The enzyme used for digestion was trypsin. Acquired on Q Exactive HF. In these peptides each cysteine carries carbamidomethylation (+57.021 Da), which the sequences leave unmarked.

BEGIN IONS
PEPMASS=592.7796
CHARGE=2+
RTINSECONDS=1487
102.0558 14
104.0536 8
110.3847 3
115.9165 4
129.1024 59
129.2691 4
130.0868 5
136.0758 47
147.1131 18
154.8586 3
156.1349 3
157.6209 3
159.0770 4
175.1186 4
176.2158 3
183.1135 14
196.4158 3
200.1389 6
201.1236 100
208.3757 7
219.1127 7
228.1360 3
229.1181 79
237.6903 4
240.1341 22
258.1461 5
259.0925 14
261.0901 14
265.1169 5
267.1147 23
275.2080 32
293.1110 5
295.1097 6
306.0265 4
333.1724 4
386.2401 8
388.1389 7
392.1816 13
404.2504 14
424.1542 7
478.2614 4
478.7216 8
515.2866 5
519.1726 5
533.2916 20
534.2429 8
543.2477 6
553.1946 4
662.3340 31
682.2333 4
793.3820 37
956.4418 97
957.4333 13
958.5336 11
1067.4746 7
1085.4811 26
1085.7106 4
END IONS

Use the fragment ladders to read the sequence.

A precursor at m/z 592.7796 with charge 2+ means a neutral mass of 1183.545 Da.

y ions: C-terminus first, starting mass water plus a proton (19.018):
y1 147.1131: +128.0953 = K
y2 275.2080: +128.0949 = K
y3 404.2504: +129.0424 = E
y4 533.2916: +129.0412 = E
y5 662.3340: +129.0424 = E
y6 793.3820: +131.0480 = M
y7 956.4418: +163.0598 = Y
y8 1085.4811: +129.0393 = E
Final y -> MH+: 99.07 = V

b series, read from the N-terminus, starting from a proton (1.007):
b2 229.1181: +228.1108 = possibly D + L/I, or E + V, or M + P (order not shown)
b3 392.1816: +163.0635 = Y

We match the spectrum to VEYMEEEKK, calculated mass 1183.543 Da.

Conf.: confident, 99%
Fragment matches:
| m/z | ion |
|---|---|
| 201.1236 | a2 |
| 956.4418 | y7 |
| 229.1181 | b2 |
| 129.1024 | y1-H2O |
| 136.0758 | imm. Y |
| 793.3820 | y6 |
| 275.2080 | y2 |
| 662.3340 | y5 |
| 1085.4811 | y8 |
| 267.1147 | internal YM-CO |
| 533.2916 | y4 |
| 147.1131 | y1 |
| 259.0925 | internal EE |
| 404.2504 | y3 |
| 102.0558 | imm. E |
| 261.0901 | internal ME |
| 392.1816 | b3 |
| 386.2401 | y3-H2O |
| 534.2429 | y8-H2O++ |
| 104.0536 | imm. M |
| 478.7216 | y7++ |
| 1067.4746 | y8-H2O |
| 424.1542 | internal EYM |
| 295.1097 | internal YM |
| 543.2477 | y8++ |
| 293.1110 | internal EY |
| 519.1726 | internal MEEE |
| 258.1461 | y4-H2O++ |
| 265.1169 | internal EY-CO |
| 130.0868 | y1-NH3 |
| 515.2866 | y4-H2O |
| 553.1946 | internal EYME |